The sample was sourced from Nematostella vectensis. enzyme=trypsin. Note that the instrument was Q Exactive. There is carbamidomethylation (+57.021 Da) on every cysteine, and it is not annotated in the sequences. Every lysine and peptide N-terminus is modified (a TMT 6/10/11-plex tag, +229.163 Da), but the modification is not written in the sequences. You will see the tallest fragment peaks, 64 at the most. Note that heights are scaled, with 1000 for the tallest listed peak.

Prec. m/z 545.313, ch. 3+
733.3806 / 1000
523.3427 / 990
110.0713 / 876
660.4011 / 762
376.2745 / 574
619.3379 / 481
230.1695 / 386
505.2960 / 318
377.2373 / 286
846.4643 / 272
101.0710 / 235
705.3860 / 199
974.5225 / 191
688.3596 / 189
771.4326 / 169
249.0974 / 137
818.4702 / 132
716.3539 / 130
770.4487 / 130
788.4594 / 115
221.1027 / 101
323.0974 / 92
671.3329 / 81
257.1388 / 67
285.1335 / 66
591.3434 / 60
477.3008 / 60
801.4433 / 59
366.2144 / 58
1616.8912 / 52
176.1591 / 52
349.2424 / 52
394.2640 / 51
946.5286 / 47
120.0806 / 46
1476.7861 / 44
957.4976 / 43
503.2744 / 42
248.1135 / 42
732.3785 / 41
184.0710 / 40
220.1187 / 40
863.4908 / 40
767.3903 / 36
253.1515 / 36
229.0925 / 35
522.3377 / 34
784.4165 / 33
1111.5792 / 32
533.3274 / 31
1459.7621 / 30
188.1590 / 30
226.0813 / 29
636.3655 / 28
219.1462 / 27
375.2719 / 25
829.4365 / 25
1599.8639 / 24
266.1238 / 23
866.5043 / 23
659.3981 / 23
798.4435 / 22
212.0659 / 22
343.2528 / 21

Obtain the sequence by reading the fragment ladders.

The precursor at m/z 545.313 with charge 3+ has a neutral mass of 1632.917 Da.

y series, read from the C-terminus, beginning at water plus a proton (19.018):
y1 376.2745: +357.2567 = K(+229.16)
y2 523.3427: +147.0682 = F
y3 660.4011: +137.0584 = H
y4 788.4594: +128.0583 = Q
From the last y ion to the intact peptide (MH+): 845.47 = an unresolved gap

From a start of one proton (1.007), the b ions read from the N-terminal end:
b1 377.2373: +376.2300 = F with the terminal +229.16
b2 505.2960: +128.0587 = Q
b3 619.3379: +114.0419 = N
b4 733.3806: +114.0427 = N
b5 846.4643: +113.0837 = L/I
b6 974.5225: +128.0582 = Q
b7 1111.5792: +137.0567 = H
(MH+ - H2O) less the final b ion: 504.33 = tentatively F + K(+229.16), order unknown

Peptide match FQNNIQHFK; calc. mass 1632.914 Da. The mass differences alone cannot distinguish L from I.

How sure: 99%
Assignments: b4 at 733.3806, y2 at 523.3427, imm(H) at 110.0713, y3 at 660.4011, y1 at 376.2745, b3 at 619.3379, cleaved tag at 230.1695, b2 at 505.2960, b1 at 377.2373, b5 at 846.4643, imm(Q) at 101.0710, a4 at 705.3860, b6 at 974.5225, y4-17 at 771.4326, a5 at 818.4702, b4-17 at 716.3539, y4-18 at 770.4487, y4 at 788.4594, internal-HF-28 at 257.1388, internal-HF at 285.1335, a3 at 591.3434, a2 at 477.3008, a1 at 349.2424, a6 at 946.5286, imm(F) at 120.0806, b6-17 at 957.4976, internal-NN at 229.0925, b7 at 1111.5792, b5-17 at 829.4365, internal-QH at 266.1238